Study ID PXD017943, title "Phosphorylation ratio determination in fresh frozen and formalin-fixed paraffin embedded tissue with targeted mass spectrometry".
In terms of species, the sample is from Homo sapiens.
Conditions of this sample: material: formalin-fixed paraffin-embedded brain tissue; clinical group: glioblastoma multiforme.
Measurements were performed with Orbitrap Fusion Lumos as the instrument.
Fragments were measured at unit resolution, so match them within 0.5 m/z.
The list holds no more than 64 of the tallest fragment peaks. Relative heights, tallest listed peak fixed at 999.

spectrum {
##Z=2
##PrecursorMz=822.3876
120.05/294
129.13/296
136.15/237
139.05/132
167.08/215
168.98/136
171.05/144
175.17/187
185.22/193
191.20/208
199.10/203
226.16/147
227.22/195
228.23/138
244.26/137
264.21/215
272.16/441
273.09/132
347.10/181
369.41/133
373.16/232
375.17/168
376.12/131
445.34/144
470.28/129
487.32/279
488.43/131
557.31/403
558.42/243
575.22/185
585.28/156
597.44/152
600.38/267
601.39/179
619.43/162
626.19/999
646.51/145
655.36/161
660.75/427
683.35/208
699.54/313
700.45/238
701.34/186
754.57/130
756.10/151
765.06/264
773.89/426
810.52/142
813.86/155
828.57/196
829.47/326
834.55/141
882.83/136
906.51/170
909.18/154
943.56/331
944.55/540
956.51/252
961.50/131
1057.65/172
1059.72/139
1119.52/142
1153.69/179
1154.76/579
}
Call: EPS(ph)PPIDEVINTPR [99%]
Modified residues: phosphorylation on S3
Formula: C68H111N18O27P
Calculated mass: 1642.7604 Da
Backbone bonds with an ion: 11 of 13
Source protein: Importin subunit alpha-7 (KPNA6, O60684)
Precursor neutral mass: 1642.761 Da
Order not fixed by the main ion series: E1-P2, P5-I6
Marked peaks: 626.19: y11^2 | 272.16: y2 | 773.89: precursor-H3PO4^2 | 943.56: y8 | 699.54: y6 | 487.32: y4 | 600.38: y5 | 373.16: y3 | 683.35: b6-H2O | 199.10: a2 | 828.57: y7 | 227.22: b2 | 175.17: y1 | 701.34: b6 | 1153.69: y10 | 810.52: y7-H2O | 470.28: y4-NH3